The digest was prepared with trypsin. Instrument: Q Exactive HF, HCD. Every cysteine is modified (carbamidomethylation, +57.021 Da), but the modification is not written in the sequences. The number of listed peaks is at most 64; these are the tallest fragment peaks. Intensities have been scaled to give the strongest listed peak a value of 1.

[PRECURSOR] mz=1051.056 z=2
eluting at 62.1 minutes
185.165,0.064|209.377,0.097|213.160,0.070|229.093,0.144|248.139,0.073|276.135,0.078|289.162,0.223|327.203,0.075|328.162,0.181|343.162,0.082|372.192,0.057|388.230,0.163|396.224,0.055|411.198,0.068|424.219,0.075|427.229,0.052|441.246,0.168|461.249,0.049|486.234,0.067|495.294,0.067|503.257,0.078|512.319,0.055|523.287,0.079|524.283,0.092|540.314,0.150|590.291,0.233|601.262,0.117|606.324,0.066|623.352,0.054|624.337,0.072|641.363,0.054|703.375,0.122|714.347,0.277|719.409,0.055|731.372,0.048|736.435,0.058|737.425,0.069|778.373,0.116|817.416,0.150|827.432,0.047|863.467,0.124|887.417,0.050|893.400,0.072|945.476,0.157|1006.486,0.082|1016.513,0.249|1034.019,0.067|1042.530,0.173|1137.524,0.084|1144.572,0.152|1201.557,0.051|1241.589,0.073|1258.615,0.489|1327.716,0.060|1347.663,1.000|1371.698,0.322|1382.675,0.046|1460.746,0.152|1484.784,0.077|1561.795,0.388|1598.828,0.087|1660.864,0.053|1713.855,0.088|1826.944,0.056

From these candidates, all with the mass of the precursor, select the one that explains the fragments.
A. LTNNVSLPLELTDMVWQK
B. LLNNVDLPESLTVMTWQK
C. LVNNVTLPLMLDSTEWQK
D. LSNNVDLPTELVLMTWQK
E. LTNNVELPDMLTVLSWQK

Candidate C.

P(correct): 99%
Identified fragments:
ion	m/z
a2	185.165
b2	213.160
internal-NN	229.093
b3	327.203
internal-VNN	328.162
b4-NH3	424.219
internal-VNNV	427.229
b4	441.246
y3	461.249
a5	512.319
b5-NH3	523.287
b5	540.314
y4	590.291
b6-H2O	623.352
b6-NH3	624.337
b6	641.363
b7-H2O	736.435
b7-NH3	737.425
y6	778.373
y7	893.400
y8	1006.486
y9	1137.524
y11	1347.663
y12	1460.746
y13	1561.795
y14	1660.864
b16	1826.944
Probably mixed in: QFLDNLLNQAQNLSDVGGR [z=2] - b2 276.135, y3 289.162, y4 388.230, y5 503.257, y7 703.375, b6 731.372, y8 817.416, y9 945.476, y10 1016.513, y11 1144.572, y12 1258.615, y13 1371.698, y14 1484.784, y15 1598.828, y16 1713.855